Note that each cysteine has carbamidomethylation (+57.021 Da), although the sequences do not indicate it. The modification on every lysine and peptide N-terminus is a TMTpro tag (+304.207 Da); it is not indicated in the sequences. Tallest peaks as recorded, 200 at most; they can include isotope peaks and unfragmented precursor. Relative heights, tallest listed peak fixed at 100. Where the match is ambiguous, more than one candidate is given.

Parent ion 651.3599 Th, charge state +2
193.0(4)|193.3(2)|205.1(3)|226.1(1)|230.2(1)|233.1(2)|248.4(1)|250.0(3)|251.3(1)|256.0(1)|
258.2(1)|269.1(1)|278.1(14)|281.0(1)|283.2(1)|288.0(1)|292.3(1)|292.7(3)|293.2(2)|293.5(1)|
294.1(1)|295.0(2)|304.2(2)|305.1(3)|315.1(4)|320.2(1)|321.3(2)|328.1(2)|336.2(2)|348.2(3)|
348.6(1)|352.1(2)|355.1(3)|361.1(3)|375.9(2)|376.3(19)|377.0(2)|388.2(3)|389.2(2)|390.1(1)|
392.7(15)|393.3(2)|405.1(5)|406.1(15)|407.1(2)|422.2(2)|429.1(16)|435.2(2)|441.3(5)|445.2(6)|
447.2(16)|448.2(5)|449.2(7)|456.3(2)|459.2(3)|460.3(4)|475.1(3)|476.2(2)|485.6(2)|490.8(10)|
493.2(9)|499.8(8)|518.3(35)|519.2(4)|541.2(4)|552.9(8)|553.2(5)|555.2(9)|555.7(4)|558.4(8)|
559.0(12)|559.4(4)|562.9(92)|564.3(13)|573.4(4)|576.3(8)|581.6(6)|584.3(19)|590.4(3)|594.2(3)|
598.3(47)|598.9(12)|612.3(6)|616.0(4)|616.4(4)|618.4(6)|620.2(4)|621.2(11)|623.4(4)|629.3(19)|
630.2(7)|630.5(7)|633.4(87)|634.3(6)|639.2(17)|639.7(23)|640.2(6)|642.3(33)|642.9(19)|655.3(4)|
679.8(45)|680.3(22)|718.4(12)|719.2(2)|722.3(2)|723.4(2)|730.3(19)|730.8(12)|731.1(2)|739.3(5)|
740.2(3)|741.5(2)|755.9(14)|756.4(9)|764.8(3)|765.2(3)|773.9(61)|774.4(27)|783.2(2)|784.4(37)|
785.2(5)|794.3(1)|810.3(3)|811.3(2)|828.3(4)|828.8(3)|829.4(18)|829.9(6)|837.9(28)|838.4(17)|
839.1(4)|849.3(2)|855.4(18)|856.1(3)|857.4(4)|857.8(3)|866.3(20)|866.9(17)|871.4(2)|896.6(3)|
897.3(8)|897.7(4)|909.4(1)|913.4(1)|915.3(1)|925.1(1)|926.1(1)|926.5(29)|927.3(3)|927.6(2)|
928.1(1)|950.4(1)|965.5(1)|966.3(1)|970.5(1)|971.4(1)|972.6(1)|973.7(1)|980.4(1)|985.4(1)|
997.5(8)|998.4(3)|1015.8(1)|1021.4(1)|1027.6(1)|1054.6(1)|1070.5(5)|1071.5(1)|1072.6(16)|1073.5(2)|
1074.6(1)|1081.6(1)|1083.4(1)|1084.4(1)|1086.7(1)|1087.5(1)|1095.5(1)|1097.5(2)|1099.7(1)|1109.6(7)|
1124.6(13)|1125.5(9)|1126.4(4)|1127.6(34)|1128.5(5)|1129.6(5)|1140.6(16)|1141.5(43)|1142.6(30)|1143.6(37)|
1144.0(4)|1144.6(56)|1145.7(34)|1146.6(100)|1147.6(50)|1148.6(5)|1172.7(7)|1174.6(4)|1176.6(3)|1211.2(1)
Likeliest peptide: AAHAELTER
Confidence in the match: 99%
Modifications: only the fixed ones | Calculated mass: 1300.7060 Da | Matched intensity: 19% | Backbone bonds with an ion: 7 of 8 | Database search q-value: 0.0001 | Neutral mass: 1300.705 Da
Marked peaks: 784.4 is b5, 518.3 is y4, 1127.6 is b8, 642.3 is p-H2O++, 926.5 is y8, 629.3 is y5-H2O, 376.3 is b1, 584.3 is b3, 855.4 is y7, 838.4 is y7-NH3, 429.1 is b2-H2O, 447.2 is b2, 718.4 is y6, 1109.6 is b8-H2O, 630.2 is y5-H2O isotope, 1128.5 is b8 isotope, 405.1 is y3, 448.2 is b2 isotope, 785.2 is b5 isotope, 655.3 is b4, 519.2 is y4 isotope, 927.3 is y8 isotope, 348.2 is a1, 719.2 is y6 isotope

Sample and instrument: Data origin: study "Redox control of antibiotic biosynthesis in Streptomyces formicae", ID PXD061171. This sample is of Streptomyces formicae origin. The sample: material: whole-cell biomass; medium: SFM agar; time: 5 days growth. Digestion protease: trypsin. The instrument was Orbitrap Eclipse, and the fragmentation method was CID. Fragment tolerance: 0.5 m/z.